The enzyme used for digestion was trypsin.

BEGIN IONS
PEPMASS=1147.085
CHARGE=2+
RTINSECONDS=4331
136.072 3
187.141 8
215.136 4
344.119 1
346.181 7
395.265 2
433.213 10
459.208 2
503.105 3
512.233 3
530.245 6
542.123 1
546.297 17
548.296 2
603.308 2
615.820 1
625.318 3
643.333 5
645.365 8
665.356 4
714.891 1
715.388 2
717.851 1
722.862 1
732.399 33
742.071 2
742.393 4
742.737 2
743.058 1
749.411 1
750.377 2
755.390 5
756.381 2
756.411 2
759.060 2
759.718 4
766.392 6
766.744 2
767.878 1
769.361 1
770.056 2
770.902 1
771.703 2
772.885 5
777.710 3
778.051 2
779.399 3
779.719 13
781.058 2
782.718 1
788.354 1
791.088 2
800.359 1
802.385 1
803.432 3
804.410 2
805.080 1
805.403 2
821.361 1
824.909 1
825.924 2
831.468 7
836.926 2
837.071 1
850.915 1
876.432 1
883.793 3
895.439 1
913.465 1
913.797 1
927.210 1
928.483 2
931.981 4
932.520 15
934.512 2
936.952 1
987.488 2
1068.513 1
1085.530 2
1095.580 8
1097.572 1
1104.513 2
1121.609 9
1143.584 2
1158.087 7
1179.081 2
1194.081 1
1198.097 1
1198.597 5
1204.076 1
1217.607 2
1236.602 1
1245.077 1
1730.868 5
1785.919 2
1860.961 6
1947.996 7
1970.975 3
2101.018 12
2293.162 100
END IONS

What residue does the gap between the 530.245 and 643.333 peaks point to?
For a gap of 113.088, the match is leucine or isoleucine (L/I), with residue mass 113.084.

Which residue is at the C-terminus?
Arginine [R].

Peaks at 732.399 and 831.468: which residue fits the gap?
The residue mass of valine (V) is 99.068, which matches the gap of 99.069.

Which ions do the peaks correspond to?
ion	m/z
y_3 +GNR	346.181
y_4 +S	433.213
y_5 +L	546.297
y_6 +V	645.365
y_7 +S	732.399
y_8 +V	831.468
y_9 +T	932.520
y_10 +Y	1095.580
y_10^2+	548.296
y_15^2+	825.924
b_2 +TI	215.136
b_4 +ED	459.208
b_5 +A	530.245
b_6 +I	643.333
b_7 +V	742.393
b_10 +NND	1085.530
b_11 +L	1198.597
b_17	1860.961
b_18 +S	1947.996
y_14-NH3^2+	767.878
b_5-H2O	512.233
b_6-H2O	625.318
b_16-NH3	1730.868
b_20-H2O	2101.018
a_2	187.141
parent	2293.162
internal NND	344.119

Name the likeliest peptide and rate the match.
TIEDAIVNNDLYTVSVLSGNR (0.99)

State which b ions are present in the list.
b2, b4, b5, b6, b7, b10, b11, b17 and b18.